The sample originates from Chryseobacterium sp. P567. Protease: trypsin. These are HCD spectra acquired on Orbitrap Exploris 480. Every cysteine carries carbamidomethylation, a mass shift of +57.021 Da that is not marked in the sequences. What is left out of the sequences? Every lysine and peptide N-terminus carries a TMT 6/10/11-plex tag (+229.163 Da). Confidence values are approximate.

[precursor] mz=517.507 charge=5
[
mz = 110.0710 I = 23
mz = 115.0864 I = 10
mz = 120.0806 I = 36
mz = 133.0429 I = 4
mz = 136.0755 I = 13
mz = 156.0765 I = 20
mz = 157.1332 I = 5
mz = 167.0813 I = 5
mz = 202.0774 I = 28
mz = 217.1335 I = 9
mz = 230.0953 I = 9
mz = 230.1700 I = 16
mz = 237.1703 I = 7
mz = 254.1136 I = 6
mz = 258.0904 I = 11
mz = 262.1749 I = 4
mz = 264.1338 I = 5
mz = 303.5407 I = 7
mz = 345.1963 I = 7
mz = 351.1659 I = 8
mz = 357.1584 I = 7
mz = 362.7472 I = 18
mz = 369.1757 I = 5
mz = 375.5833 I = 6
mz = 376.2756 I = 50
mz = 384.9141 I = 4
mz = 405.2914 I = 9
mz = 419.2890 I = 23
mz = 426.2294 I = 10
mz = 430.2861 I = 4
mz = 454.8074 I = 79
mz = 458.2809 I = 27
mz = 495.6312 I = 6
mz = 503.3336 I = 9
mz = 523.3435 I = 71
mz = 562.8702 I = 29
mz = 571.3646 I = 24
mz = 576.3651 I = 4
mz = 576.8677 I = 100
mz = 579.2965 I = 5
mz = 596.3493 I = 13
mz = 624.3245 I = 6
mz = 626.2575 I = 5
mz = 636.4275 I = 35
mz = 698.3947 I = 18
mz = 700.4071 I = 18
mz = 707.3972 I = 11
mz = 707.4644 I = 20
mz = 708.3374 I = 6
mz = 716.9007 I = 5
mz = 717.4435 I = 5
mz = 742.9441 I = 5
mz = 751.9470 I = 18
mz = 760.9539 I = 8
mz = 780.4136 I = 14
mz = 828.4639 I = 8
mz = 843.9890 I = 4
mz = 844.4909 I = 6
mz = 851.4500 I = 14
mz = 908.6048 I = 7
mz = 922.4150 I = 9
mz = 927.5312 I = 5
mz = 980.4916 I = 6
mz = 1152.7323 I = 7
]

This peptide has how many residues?
17 residues in total.

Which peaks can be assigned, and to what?
y1 +K at 376.2756; y2 +F at 523.3435; y2(2+) at 262.1749; y3 +L at 636.4275; y4 +A at 707.4644; b2(2+) +KH at 362.7472; b3(2+) +L at 419.2890; b4 +A at 908.6048; b4(2+) at 454.8074; b4(3+) at 303.5407; b5(2+) +P at 503.3336; b6 +F at 1152.7323; b6(2+) at 576.8677; b6(3+) at 384.9141; b9(2+) +PPS at 717.4435; b10(2+) +S at 760.9539; y11-H2O(2+) at 707.3972; b10-H2O(2+) at 751.9470; int. PC-CO at 230.0953; int. PC at 258.0904; int. PCV at 357.1584; int. PPSS at 369.1757; int. PPSSPC at 626.2575; Imm-H at 110.0710; Imm-F at 120.0806; Imm-C(cam) at 133.0429; tag ion at 230.1700

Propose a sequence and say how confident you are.
KHLAPFPPSSPCVALFK (99%)